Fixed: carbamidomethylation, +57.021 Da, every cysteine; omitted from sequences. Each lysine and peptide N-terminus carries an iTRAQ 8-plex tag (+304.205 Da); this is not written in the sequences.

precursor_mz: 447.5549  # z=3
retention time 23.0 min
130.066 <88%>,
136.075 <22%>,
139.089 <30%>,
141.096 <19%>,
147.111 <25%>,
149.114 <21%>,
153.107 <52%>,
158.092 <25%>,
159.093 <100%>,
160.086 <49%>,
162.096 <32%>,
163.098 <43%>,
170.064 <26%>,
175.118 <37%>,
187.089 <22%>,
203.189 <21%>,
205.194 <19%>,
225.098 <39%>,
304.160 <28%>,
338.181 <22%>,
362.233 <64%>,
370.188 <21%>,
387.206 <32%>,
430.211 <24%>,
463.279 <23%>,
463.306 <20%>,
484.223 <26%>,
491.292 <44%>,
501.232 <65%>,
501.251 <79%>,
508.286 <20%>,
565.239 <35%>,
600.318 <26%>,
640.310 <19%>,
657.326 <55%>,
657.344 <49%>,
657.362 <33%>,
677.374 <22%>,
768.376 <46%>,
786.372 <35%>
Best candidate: WEGVNM[Oxidation]ER, probability 0.99
Mods: oxidation on M6; Chemical formula: C50[13C]7H89N16[15N]O18S; Mass error: -5.1 ppm; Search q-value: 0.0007; Protein: Electron transfer flavoprotein-ubiquinone oxidoreductase (ETFDH, U5Q9M7); Order not fixed by the main ion series: E2-V4, N5-M6
Peak assignments:
mz,ion
175.12,y1
304.16,y2
565.24,y4
491.29,b1
158.09,y1-NH3
786.37,y7-CH4SO
463.31,a1
159.09,imm(W)

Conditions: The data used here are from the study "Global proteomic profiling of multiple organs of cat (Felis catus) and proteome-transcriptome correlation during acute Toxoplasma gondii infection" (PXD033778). Sample source (organism): Felis catus. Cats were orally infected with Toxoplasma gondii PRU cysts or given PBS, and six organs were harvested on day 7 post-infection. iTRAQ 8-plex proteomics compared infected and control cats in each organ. Sample details: time: 7 days post-infection. For digestion, trypsin was used. The instrument in this experiment was TripleTOF 5600.